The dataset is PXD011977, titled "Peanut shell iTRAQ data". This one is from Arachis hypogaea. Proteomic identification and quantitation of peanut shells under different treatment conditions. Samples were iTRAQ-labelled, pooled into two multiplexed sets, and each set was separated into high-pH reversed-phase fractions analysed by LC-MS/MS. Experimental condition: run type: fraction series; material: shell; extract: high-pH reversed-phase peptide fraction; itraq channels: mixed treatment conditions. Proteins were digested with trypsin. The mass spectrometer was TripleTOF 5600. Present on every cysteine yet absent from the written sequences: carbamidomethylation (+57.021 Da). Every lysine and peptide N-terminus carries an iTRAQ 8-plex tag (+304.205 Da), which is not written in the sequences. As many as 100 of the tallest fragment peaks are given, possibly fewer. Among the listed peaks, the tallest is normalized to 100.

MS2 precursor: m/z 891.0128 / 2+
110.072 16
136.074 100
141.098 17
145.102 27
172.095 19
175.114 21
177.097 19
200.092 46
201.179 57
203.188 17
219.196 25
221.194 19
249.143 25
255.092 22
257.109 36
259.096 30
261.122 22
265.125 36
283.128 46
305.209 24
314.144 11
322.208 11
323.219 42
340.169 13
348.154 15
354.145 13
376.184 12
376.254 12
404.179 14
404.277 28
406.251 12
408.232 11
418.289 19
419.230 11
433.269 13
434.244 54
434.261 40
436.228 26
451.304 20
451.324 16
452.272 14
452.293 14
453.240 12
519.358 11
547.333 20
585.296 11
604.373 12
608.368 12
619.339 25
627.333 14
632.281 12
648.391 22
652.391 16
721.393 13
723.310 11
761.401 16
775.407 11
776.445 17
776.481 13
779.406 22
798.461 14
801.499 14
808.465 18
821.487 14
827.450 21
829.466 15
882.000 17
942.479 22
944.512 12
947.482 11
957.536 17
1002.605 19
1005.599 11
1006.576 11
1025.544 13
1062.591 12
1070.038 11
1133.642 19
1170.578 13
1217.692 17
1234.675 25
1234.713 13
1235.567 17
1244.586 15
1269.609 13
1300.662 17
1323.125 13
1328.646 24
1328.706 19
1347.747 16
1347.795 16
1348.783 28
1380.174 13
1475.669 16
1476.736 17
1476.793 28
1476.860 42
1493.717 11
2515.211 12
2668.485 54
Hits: {"EITQLLTLENFR": 0.90}
Precursor mass error: +4.1 ppm; Matched intensity: 13%
Fragment assignments: b1 at 434.261, y3 at 436.228, b2 at 547.333, b3 at 648.391, y6-H2O at 761.401, b4 at 776.445, y6 at 779.406, precursor-H2O^2+ at 882.000, b6 at 1002.605, y9 at 1133.642, y10 at 1234.675, y11 at 1347.747